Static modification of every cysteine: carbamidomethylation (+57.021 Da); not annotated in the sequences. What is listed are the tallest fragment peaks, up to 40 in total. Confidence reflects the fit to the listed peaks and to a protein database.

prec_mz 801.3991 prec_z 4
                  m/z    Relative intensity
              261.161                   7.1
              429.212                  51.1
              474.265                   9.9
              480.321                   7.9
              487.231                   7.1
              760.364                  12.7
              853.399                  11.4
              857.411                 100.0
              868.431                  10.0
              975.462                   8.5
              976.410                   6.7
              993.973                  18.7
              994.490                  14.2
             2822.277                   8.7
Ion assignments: y7++ at 429.212, y6 at 760.364, b8 at 857.411
Suggested sequence: EYPAGEPIKINDMEIAAVYLQPIDMEPR, 0.60 / another sequence or form, 0.40

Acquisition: Digested with trypsin. Acquisition: HCD on Orbitrap Exploris 480.